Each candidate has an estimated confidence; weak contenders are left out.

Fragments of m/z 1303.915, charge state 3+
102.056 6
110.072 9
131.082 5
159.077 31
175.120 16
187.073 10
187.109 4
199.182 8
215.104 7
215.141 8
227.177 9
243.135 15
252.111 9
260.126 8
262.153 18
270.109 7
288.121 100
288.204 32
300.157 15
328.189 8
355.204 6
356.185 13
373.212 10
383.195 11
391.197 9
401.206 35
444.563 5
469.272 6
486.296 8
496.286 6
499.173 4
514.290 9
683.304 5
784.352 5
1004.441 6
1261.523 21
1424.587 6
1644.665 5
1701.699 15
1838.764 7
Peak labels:
288.121	b3
401.206	b4
159.077	b2
1261.523	y10
262.153	y2
175.120	y1
300.157	internal GEL
243.135	internal EL
1701.699	y14
383.195	b4-H2O
187.073	internal GE
373.212	a4
252.111	y4-NH3(2+)
391.197	y3
514.290	b5
227.177	internal LL
110.072	Imm-H
215.141	internal EL-CO
328.189	internal LVD
260.126	a3
486.296	a5
199.182	internal LL-CO
1838.764	y15
270.109	b3-H2O
215.104	internal VD
102.056	Imm-E
1424.587	y11
1004.441	y8
1644.665	y13
784.352	y6
131.082	a2
683.304	y5
187.109	internal VD-CO
499.173	internal SC[Carbamidomethyl]HN
Candidate: TGELLVDVASDQTSC[Carbamidomethyl]HNPFHGGYYPC[Carbamidomethyl]GYTYEESR
Conf.: 90%
Modified residues: carbamidomethylation on C15 and carbamidomethylation on C26
Formula: C169H241N45O59S2
Calculated mass: 3908.6683 Da
Cleavages seen: 15 of 33
Neutral mass: 3908.723 Da

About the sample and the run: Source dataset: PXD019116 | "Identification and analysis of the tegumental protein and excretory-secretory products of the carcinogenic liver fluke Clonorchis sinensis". The study's record names Rattus norvegicus and Clonorchis sinensis. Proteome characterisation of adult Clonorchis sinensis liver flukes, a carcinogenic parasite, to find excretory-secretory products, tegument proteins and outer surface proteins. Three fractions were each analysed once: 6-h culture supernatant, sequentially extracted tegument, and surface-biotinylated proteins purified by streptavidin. Recorded for this sample: time: adult stage. enzyme=trypsin. The measurements were made on LTQ Orbitrap Elite.